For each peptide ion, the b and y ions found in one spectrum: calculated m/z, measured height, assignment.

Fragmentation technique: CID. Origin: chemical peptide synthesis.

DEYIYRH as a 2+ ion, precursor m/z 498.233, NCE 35
840.3887   440 <b6>
751.3886   500 <y5>
684.2875   20 <b5>
588.3253   629 <y4>
521.2242   80 <b4>
475.2412   999 <y3>
440.7192   360 <y6(2+)>
420.6980   20 <b6(2+)>
408.1401   549 <b3>
376.1979   879 <y5(2+)>
312.1779   150 <y2>
294.6663   20 <y4(2+)>
245.0768   440 <b2>
156.0768   130 <y1>

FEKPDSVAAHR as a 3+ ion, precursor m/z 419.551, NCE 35
945.4677   10 <b9>
874.4305   30 <b8>
852.4323   20 <y8>
803.3934   140 <b7>
704.3250   180 <b6>
640.3525   20 <y6>
617.2930   110 <b5>
555.2885   130 <y10(2+)>
553.3205   30 <y5>
541.7669   50 <b10(2+)>
502.2660   10 <b4>
490.7672   549 <y9(2+)>
473.2375   20 <b9(2+)>
454.2521   999 <y4>
437.7189   50 <b8(2+)>
426.7198   60 <y8(2+)>
405.2133   40 <b3>
402.2003   140 <b7(2+)>
383.2150   480 <y3>
352.6661   40 <b6(2+)>
320.6799   130 <y6(2+)>
312.1779   190 <y2>
309.1501   20 <b5(2+)>
277.1183   180 <b2>
227.6297   230 <y4(2+)>
192.1111   60 <y3(2+)>
175.1190   70 <y1>
156.5926   30 <y2(2+)>

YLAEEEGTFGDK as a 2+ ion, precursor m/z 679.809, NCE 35
1212.5055   30 <b11>
1195.5477   30 <y11>
1082.4636   999 <y10>
1040.4572   30 <b9>
1011.4266   300 <y9>
893.3887   20 <b8>
882.3840   320 <y8>
792.3410   20 <b7>
753.3414   210 <y7>
735.3196   90 <b6>
624.2988   220 <y6>
606.2770   70 <b5>
598.2775   40 <y11(2+)>
567.2773   40 <y5>
541.7355   60 <y10(2+)>
477.2344   70 <b4>
466.2296   60 <y4>
348.1918   80 <b3>
319.1612   40 <y3>
277.1547   220 <b2>

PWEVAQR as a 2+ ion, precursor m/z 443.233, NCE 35
788.4050   220 <y6>
711.3461   20 <b6>
602.3256   999 <y5>
583.2875   20 <b5>
512.2504   70 <b4>
473.2831   300 <y4>
413.1819   210 <b3>
394.7061   50 <y6(2+)>
374.2146   170 <y3>
303.1775   40 <y2>
284.1393   450 <b2>
175.1190   30 <y1>

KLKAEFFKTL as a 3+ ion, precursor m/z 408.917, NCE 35
864.4978   70 <b7>
717.4294   30 <b6>
655.3813   90 <y5>
570.3610   90 <b5>
548.8237   20 <y9(2+)>
547.3239   280 <b9(2+)>
508.3130   120 <y4>
496.8000   999 <b8(2+)>
492.2816   420 <y8(2+)>
441.3184   40 <b4>
432.7525   40 <b7(2+)>
370.2813   100 <b3>
361.2445   80 <y3>
359.2183   170 <b6(2+)>
328.1943   120 <y5(2+)>
285.6841   70 <b5(2+)>
254.6601   30 <y4(2+)>
242.1863   60 <b2>
233.1496   110 <y2>
221.1628   20 <b4(2+)>
132.1019   60 <y1>